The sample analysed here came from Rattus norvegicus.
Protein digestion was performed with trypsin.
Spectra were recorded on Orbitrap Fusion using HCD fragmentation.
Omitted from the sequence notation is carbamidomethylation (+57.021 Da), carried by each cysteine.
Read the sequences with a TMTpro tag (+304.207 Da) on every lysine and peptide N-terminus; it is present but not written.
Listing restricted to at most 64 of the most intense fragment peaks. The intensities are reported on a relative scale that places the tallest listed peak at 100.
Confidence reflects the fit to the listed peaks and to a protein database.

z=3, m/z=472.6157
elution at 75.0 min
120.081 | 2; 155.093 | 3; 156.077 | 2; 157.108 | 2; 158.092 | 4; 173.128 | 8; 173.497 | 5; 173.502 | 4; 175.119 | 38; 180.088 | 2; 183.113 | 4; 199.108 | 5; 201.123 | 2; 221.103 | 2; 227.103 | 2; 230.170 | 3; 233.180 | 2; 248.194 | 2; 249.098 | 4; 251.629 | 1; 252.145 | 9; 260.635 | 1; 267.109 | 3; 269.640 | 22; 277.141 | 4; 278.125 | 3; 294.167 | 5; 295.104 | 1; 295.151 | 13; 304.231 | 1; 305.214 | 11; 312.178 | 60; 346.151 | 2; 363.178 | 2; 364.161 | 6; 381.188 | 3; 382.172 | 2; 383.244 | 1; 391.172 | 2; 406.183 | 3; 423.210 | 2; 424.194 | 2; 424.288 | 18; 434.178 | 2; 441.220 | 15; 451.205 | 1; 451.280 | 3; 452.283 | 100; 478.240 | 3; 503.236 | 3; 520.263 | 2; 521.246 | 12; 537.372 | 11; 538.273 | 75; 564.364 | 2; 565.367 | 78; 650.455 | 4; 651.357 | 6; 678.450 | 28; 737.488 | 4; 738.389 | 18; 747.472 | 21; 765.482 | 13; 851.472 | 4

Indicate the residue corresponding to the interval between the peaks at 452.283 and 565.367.
For a gap of 113.084, the match is leucine or isoleucine (L/I), with residue mass 113.084.

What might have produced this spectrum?
  FLLSLPEHR [high]

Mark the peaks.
{"120.081": "immonium F", "157.108": "y(1)-H2O", "158.092": "y(1)-NH3", "173.128": "int LS-CO", "175.119": "y(1)", "183.113": "int LS-H2O", "199.108": "int PE-CO", "201.123": "int LS", "227.103": "int PE", "249.098": "int EH-H2O", "260.635": "y(4)-H2O²⁺", "267.109": "int EH", "269.640": "y(4)²⁺", "294.167": "y(2)-H2O", "295.151": "y(2)-NH3", "305.214": "whole tag", "312.178": "y(2)", "346.151": "int PEH-H2O", "364.161": "int PEH", "423.210": "y(3)-H2O", "424.194": "y(3)-NH3", "424.288": "a(1)", "441.220": "y(3)", "452.283": "b(1)", "520.263": "y(4)-H2O", "521.246": "y(4)-NH3", "537.372": "a(2)", "538.273": "y(4)", "565.367": "b(2)", "650.455": "a(3)", "651.357": "y(5)", "678.450": "b(3)", "737.488": "a(4)", "738.389": "y(6)", "747.472": "b(4)-H2O", "765.482": "b(4)", "851.472": "y(7)"}

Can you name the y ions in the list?
y1, y2, y3, y4, y5, y6 and y7.

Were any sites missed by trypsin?
No missed sites.

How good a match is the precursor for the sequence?
The computed m/z is 472.6159; the error is therefore -0.3 ppm.